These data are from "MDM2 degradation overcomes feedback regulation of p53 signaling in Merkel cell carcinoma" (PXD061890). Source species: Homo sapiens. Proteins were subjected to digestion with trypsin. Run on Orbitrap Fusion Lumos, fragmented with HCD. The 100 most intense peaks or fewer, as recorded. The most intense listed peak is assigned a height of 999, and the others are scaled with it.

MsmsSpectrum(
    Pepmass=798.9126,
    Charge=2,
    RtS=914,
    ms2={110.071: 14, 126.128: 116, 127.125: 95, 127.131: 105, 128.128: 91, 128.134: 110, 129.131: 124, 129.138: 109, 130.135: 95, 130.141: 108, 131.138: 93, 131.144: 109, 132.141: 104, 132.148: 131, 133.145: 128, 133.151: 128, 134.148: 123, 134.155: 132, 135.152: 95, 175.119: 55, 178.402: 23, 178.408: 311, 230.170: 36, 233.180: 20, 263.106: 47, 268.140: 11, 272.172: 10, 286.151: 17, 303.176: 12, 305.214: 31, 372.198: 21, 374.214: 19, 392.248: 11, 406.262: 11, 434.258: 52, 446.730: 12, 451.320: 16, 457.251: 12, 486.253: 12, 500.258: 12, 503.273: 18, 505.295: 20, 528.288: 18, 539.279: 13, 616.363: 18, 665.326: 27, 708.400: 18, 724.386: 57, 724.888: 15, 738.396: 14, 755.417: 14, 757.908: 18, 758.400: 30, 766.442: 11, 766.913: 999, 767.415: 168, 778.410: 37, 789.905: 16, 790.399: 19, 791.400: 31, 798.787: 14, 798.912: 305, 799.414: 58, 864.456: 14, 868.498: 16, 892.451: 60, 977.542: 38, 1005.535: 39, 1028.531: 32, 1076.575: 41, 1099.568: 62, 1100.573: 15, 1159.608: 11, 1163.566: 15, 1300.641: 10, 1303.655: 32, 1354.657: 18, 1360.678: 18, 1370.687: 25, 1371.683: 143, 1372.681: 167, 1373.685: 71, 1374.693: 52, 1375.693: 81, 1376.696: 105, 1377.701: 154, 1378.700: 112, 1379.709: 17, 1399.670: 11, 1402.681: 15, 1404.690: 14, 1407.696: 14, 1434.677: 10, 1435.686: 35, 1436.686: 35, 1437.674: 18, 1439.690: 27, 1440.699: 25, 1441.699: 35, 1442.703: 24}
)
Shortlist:
1. [TMTpro]-EAC[Carbamidomethyl]LNIAM[Oxidation]AQR [90%]
Molecular formula: C59[13C]7H114N18[15N]2O21S2 | Precursor mass error: +1.4 ppm | Share of listed intensity explained: 67% | Bond coverage: 10 of 10 | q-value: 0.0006 | Organism: Homo sapiens | Precursor neutral mass: 1595.811 Da | Order not shown by the fragments: none
Ion assignments: p-CH4SO++ 766.913, p++ 798.912, p-CH4SO++ iso1 767.415, reporter ion 134.155, reporter ion 132.148, reporter ion 133.151, reporter ion 133.145, reporter ion 129.131, reporter ion 134.148, reporter ion 126.128, reporter ion 128.134, reporter ion 129.138, reporter ion 131.144, reporter ion 130.141, reporter ion 127.131, reporter ion 132.141, reporter ion 135.152, reporter ion 130.135, reporter ion 127.125, reporter ion 131.138, reporter ion 128.128, y10-CH4SO 1099.568, b5 892.451, p++ iso1 799.414, y1 175.119, b1 434.258, b7 1076.575, b6 1005.535, a6 977.542, b4 778.410, y9-CH4SO 1028.531, intact tag 305.214, b3 665.326, b2 505.295, y3 374.214, p-NH3++ 790.399, y5-CH4SO 528.288, y2-NH3 286.151, p-H2O++ 789.905, y8-CH4SO 868.498, y10-CH4SO iso1 1100.573, y10 1163.566, b10-H2O 1404.690, y7-CH4SO 755.417, a5 864.456, y2 303.176, y4-CH4SO 457.251, a1 406.262, b8-CH4SO 1159.608